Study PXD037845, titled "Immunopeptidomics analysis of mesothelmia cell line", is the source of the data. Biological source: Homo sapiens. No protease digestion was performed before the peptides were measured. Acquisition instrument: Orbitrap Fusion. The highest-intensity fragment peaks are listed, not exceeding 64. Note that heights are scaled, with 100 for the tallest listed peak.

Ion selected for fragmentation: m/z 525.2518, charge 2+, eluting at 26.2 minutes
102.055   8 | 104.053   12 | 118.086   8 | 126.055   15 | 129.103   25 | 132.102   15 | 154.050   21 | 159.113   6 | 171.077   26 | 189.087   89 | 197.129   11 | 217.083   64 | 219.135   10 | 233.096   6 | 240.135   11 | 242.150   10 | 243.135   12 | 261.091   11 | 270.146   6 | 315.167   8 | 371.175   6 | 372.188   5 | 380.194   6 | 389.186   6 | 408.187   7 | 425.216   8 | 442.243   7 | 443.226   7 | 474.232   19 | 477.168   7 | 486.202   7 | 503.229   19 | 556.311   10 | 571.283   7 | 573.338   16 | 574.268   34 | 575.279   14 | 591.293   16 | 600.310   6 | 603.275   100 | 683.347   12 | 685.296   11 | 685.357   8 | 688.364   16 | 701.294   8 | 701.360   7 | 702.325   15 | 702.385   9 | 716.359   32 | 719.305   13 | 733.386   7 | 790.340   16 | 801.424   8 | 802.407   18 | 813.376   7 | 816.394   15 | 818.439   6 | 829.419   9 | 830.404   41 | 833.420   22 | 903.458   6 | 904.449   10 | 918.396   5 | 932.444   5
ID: SEMEKNAQI
Chance of being right: 99%
PTMs: none
Theoretical neutral mass: 1048.4859 Da
Precursor error: +3.0 ppm
Matched intensity: 40%
Bonds covered: 6 of 8
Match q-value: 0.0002
Species: Homo sapiens
Precursor neutral mass: 1048.489 Da
Residues whose order the peaks leave open: S1-E2, K5-N6
Explained peaks:
102.055   8 = Imm-E | 104.053   12 = Imm-M | 118.086   8 = unknown | 126.055   15 = unknown | 129.103   25 = unknown | 132.102   15 = y1 | 154.050   21 = unknown | 159.113   6 = unknown | 171.077   26 = unknown | 189.087   89 = a2 | 197.129   11 = unknown | 217.083   64 = b2 | 219.135   10 = unknown | 233.096   6 = unknown | 240.135   11 = unknown | 242.150   10 = y2-H2O | 243.135   12 = y2-NH3 | 261.091   11 = unknown | 270.146   6 = unknown | 315.167   8 = unknown | 371.175   6 = int MEK-H2O | 372.188   5 = int EKN | 380.194   6 = unknown | 389.186   6 = int MEK | 408.187   7 = unknown | 425.216   8 = unknown | 442.243   7 = int KNAQ | 443.226   7 = int EKNA | 474.232   19 = unknown | 477.168   7 = b4 | 486.202   7 = unknown | 503.229   19 = int MEKN | 556.311   10 = y5-NH3 | 571.283   7 = unknown | 573.338   16 = y5 | 574.268   34 = unknown | 575.279   14 = unknown | 591.293   16 = unknown | 600.310   6 = unknown | 603.275   100 = unknown | 683.347   12 = unknown | 685.296   11 = unknown | 685.357   8 = y6-NH3 | 688.364   16 = unknown | 701.294   8 = b6-H2O | 701.360   7 = unknown | 702.325   15 = unknown | 702.385   9 = y6 | 716.359   32 = unknown | 719.305   13 = b6 | 733.386   7 = unknown | 790.340   16 = b7 | 801.424   8 = unknown | 802.407   18 = unknown | 813.376   7 = unknown | 816.394   15 = y7-NH3 | 818.439   6 = unknown | 829.419   9 = unknown | 830.404   41 = unknown | 833.420   22 = y7 | 903.458   6 = unknown | 904.449   10 = unknown | 918.396   5 = b8 | 932.444   5 = unknown